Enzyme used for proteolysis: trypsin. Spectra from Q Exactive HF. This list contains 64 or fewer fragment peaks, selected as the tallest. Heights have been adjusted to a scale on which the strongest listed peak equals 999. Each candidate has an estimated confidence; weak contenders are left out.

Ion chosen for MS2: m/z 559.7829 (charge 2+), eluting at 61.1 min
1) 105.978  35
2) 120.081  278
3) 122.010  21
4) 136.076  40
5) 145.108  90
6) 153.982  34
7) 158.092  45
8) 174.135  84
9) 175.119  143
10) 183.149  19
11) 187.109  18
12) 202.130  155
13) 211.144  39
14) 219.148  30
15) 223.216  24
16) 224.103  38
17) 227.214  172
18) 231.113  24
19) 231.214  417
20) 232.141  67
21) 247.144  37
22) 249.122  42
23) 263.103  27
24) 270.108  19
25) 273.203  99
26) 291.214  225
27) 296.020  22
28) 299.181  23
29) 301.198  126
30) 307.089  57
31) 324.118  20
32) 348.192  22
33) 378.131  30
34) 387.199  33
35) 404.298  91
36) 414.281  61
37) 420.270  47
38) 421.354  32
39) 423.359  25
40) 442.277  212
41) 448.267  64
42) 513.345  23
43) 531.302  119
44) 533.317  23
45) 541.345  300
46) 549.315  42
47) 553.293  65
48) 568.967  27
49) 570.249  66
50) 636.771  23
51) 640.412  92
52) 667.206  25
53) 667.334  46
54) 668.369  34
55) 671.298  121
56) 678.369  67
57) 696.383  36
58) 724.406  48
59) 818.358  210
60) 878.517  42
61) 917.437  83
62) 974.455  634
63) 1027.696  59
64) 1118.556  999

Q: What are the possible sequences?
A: [iTRAQ4plex]-GVFTFVC[Methylthio]R
Confidence: 0.99
Other candidates: none

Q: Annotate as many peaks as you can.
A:
- y(1)+, 175.119
- y(2)+, 324.118
- y(4)+, 570.249
- y(5)+, 671.298
- y(7)+, 917.437
- b(1)+, 202.130
- b(2)+, 301.198
- b(3)+, 448.267
- b(4)+, 549.315
- b(5)+, 696.383
- y(1)-NH3+, 158.092
- y(2)-NH3+, 307.089
- b(4)-H2O+, 531.302
- b(5)-H2O+, 678.369
- a(1)+, 174.135
- a(2)+, 273.203
- a(3)+, 420.270
- p+, 1118.556
- VFT internal, 348.192
- imm F, 120.081
- intact tag, 145.108

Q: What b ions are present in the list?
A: b1, b2, b3, b4 and b5.